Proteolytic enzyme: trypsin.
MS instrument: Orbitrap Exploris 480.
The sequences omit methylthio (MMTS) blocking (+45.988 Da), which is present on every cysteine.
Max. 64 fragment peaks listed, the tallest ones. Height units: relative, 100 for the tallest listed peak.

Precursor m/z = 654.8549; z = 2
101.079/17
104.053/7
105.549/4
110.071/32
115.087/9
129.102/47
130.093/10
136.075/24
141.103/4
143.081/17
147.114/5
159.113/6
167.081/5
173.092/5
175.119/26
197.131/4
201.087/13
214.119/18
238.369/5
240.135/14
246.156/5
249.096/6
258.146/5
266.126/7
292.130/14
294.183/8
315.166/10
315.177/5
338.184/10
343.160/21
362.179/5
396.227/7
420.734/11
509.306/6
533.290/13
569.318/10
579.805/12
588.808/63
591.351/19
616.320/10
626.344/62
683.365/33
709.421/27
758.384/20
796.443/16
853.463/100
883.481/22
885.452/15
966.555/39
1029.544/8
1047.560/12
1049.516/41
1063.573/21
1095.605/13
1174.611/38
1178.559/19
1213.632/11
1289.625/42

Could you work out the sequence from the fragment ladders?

The precursor has m/z 654.8549 and charge 2+, which gives a neutral mass of 1307.695 Da.

y series, C-terminal residue first, counted from water plus a proton (19.018):
y1 175.119: +156.101 = R
y(n) 569.318: +394.199 = a gap (residues unknown)
y(n) 683.365: +114.047 = N
y(n) 796.443: +113.078 = L/I
y(n) 853.463: +57.020 = G
y(n) 966.555: +113.092 = L/I
y(n) 1095.605: +129.050 = E
MH+ minus the last y ion: 213.10 = a gap consistent with N + V

b ladder, starting at 1.007 for a proton, read from the N-terminus:
b2 143.081: +142.074 = a gap consistent with A + A
b3 214.119: +71.038 = A
b4 343.160: +129.041 = E
b(n) 626.344: +283.184 = a gap (residues unknown)

Reading, N- to C-terminus: [gap 142.074]AELGLN[gap 394.199]R (unresolved stretches are given as masses). I and L are not distinguished.

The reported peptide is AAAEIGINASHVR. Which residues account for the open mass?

Gap 142.074 -> AA (142.074)
Gap 394.199 -> ASHV (394.196)
Whole peptide: calculated 1307.695 Da, measured 1307.695.

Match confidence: high
Assigned peaks:
853.46 → y8
626.34 → b7
966.56 → y9
683.37 → y6
110.07 → H immonium
175.12 → y1
343.16 → b4
214.12 → b3
143.08 → b2
796.44 → y7
1095.61 → y10
315.17 → a4
569.32 → y5
115.09 → a2